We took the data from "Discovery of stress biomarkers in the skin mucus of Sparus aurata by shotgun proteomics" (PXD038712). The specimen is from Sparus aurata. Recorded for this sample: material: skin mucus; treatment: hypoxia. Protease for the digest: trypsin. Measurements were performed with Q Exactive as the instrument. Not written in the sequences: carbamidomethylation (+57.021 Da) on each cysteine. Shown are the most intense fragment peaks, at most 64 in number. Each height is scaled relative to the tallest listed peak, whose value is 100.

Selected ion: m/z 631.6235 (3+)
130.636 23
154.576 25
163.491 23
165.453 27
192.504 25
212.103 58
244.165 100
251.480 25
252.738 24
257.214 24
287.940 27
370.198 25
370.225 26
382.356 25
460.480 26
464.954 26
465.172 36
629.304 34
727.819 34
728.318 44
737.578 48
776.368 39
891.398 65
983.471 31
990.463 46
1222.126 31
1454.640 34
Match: PNVQPDDHVDFYGFSR (good)
Calculated monoisotopic mass: 1891.8489 Da | Precursor error: -0.1 ppm | Bonds covered: 6 of 15 | Protein match: Oxysterol-binding protein (LOC115575913, A0A671TXE6) | Position in protein: 808-823 | Species: Sparus aurata | Neutral mass: 1891.849 Da | Residues whose order the peaks leave open: P1-N2, V3-Q4, P5-H8, Y12-R16
Assigned peaks: 891.398 (y7), 212.103 (b2), 990.463 (y8), 728.318 (y12++ isotope), 776.368 (y6), 465.172 (internal PDDH), 1454.640 (y12), 727.819 (y12++), 629.304 (y5)